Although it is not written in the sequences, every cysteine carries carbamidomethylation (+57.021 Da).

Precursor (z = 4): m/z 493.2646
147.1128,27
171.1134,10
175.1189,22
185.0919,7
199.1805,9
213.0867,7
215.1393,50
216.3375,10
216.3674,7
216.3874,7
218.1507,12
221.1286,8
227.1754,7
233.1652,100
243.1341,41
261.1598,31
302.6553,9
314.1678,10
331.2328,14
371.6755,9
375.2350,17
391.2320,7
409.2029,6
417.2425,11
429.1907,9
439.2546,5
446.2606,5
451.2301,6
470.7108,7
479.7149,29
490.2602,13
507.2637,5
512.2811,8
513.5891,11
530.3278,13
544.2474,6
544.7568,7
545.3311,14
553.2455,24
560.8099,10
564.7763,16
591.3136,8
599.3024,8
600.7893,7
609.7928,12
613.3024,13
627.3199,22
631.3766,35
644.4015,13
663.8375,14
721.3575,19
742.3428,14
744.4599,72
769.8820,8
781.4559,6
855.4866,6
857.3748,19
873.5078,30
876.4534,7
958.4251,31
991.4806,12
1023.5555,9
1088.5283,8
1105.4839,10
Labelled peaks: 147.1128: y1; 218.1507: y2; 331.2328: y3; 446.2606: y4; 545.3311: y5; 644.4015: y6; 781.4559: y7; 391.2320: y7²⁺; 261.1598: y7³⁺; 591.3136: y16³⁺; 663.8375: b12²⁺; 439.2546: y8-NH3²⁺; 171.1134: a2
Sequence: TPDGTGIRDYIHVVDLAK
Confidence: 90%
Elemental formula: C87H140N24O28
Calculated mass: 1969.0269 Da
Mass error: +1.2 ppm
Explained intensity: 16%
Bonds covered: 8 of 17
Organism: Echinococcus multilocularis
Residues whose order the peaks leave open: T1-P2, D3-I11
Another precursor seems to contribute: LFLFTDDHDSIR, charge 3, m/z 493.58; its peaks: 175.1189: y1; 375.2350: y3; 490.2602: y4; 627.3199: y5; 742.3428: y6; 857.3748: y7; 958.4251: y8; 1105.4839: y9

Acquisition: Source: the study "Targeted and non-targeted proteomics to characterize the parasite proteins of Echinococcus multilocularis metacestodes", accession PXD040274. The sample under study is from Echinococcus multilocularis. Sample details: material: metacestode vesicle tissue; method: nanoLC C18, Q Exactive, data-dependent label-free. Protein digestion was performed with trypsin. Fragmentation mode: HCD.